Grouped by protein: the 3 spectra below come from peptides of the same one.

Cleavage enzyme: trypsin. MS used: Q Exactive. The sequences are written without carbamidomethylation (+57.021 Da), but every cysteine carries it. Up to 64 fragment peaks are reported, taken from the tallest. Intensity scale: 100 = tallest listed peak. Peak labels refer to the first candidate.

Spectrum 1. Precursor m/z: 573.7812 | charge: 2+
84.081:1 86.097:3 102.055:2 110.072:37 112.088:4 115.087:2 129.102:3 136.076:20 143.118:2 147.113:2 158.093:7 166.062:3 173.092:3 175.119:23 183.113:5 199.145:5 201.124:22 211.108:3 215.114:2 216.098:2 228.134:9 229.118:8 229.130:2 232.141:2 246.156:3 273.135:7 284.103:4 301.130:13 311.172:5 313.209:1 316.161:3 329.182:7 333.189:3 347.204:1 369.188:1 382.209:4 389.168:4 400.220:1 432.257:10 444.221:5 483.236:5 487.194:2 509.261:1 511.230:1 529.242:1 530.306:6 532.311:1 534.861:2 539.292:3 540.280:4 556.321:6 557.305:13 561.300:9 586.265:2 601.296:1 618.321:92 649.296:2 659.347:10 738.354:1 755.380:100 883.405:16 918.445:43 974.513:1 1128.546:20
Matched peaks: 175.12 [y1]; 232.14 [y2]; 333.19 [y3]; 432.26 [y4]; 561.30 [y5]; 618.32 [y6]; 755.38 [y7]; 918.45 [y8]; 509.26 [y9²⁺]; 229.12 [b2]; 529.24 [b4]; 586.27 [b5]; 158.09 [y1-NH3]; 215.11 [y2-NH3]; 316.16 [y3-NH3]; 601.30 [y6-NH3]; 738.35 [y7-NH3]; 369.19 [y7-H2O²⁺]; 211.11 [b2-H2O]; 511.23 [b4-H2O]; 102.06 [a1]; 201.12 [a2]; 273.14 [int(YH-CO)]; 301.13 [int(YH)]; 487.19 [int(YHGE)]; 110.07 [H immonium]; 112.09 [R-NH3 immonium]; 136.08 [Y immonium]
Candidate sequences:
1) EVYHGEVTGR	99%

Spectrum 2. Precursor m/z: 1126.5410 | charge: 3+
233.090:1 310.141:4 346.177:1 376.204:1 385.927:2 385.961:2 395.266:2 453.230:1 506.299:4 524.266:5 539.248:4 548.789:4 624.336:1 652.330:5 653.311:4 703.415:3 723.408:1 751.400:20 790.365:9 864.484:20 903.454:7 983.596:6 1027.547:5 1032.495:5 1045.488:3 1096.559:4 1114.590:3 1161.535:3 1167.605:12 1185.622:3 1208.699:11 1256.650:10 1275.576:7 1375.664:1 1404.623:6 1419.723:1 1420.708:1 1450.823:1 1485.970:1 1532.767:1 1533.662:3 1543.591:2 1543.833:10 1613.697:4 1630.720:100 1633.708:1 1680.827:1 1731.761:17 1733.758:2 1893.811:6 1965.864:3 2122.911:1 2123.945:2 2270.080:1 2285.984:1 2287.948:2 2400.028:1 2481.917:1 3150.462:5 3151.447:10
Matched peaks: 453.23 [y3]; 524.27 [y4]; 653.31 [y5]; 790.37 [y6]; 903.45 [y7]; 1032.50 [y8]; 1161.54 [y9]; 1275.58 [y10]; 1404.62 [y11]; 1533.66 [y12]; 1630.72 [y13]; 1731.76 [y14]; 1965.86 [y16]; 2123.95 [y18]; 3150.46 [y27]; 1613.70 [y13-NH3]; 310.14 [int(PPD)]; 539.25 [int(PPDTQ)]; 652.33 [int(PPDTQL)]; 3151.45 [y27 isotope]
Candidate sequences:
1) NIPPDTQLVIYSAAYTPEENEELHEAFMR	98%

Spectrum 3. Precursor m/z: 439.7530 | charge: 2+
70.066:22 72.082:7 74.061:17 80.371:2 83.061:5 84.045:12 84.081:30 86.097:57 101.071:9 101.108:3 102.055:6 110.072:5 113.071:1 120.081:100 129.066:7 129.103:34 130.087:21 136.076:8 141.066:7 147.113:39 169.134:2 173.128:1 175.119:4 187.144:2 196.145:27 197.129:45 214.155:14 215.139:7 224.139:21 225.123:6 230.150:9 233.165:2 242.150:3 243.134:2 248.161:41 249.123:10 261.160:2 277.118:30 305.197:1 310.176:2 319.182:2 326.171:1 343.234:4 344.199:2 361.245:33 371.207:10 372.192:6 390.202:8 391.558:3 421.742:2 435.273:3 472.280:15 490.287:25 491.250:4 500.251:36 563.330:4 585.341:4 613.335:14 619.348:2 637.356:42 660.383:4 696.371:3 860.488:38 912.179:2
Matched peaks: 147.11 [y1]; 248.16 [y2]; 361.25 [y3]; 490.29 [y4]; 637.36 [y5]; 319.18 [y5²⁺]; 242.15 [b2]; 129.10 [y1-H2O]; 130.09 [y1-NH3]; 230.15 [y2-H2O]; 343.23 [y3-H2O]; 472.28 [y4-H2O]; 619.35 [y5-H2O]; 310.18 [y5-H2O²⁺]; 224.14 [b2-H2O]; 225.12 [b2-NH3]; 371.21 [b3-H2O]; 372.19 [b3-NH3]; 500.25 [b4-H2O]; 613.34 [b5-H2O]; 101.07 [a1]; 214.16 [a2]; 187.14 [int(LT-CO)]; 197.13 [int(LT-H2O)]; 215.14 [int(LT)]; 233.17 [int(LF-CO)]; 243.13 [int(EL)]; 249.12 [int(FE-CO)]; 261.16 [int(LF)]; 277.12 [int(FE)]; 390.20 [int(LFE)]; 491.25 [int(FELT)]; 74.06 [T immonium]; 84.05 [E-H2O immonium]; 84.08 [K-NH3 immonium]; 86.10 [L/I immonium]; 101.11 [K immonium]; 102.06 [E immonium]; 120.08 [F immonium]
Candidate sequences:
1) QLFELTK	99%

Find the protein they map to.
UDP-N-acetylmuramate--L-alanine ligase (murC, A0AAE6M749, Treponema phagedenis).

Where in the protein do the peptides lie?
NIPPDTQLVIYSAAYTPEENEELHEAFMR (69-97), EVYHGEVTGR (413-422), QLFELTK (423-429).

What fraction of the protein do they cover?
The peptides cover 46 of the 479 residues, i.e. 10%.